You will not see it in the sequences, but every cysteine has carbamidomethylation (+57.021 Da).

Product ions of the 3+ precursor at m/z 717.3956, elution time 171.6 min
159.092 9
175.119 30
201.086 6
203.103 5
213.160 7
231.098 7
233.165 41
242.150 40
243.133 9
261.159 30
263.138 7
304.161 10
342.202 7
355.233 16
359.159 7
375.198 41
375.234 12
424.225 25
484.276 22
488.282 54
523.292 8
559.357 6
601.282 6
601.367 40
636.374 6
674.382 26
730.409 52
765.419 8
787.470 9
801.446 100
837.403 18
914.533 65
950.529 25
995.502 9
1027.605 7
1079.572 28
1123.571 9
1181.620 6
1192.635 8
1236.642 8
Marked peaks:
175.119  y1 +R
304.161  y2 +E
375.198  y3 +A
488.282  y4 +L
601.367  y5 +L
730.409  y6 +E
801.446  y7 +A
914.533  y8 +L
1027.605  y9 +I
261.159  b2 +FL
424.225  b3 +Y
523.292  b4 +V
636.374  b5 +L
765.419  b6 +E
995.502  b8 +TE
1123.571  b9 +Q
1236.642  b10 +I
233.165  a2
201.086  internal-AE
203.103  internal-ET-CO
213.160  internal-VL
231.098  internal-ET
242.150  internal-QI
243.133  internal-LE
263.138  internal-YV
342.202  internal-VLE
355.233  internal-QIL
359.159  internal-TEQ
484.276  internal-EQIL
Best hit: FLYVLETEQILAELLAER (99%)
PTMs: none
Molecular formula: C100H160N22O30
Monoisotopic mass: 2149.1671 Da
Matched intensity: 82%
From protein: Uncharacterized protein (NEMVEDRAFT_v1g15979, A7STY3)
Position in protein: 74-91
Measured neutral mass: 2149.165 Da

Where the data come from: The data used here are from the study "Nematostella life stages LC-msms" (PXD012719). Organism of origin: Nematostella vectensis. Digestion of the proteins employed trypsin. Recorded with HCD fragmentation (instrument: Q Exactive).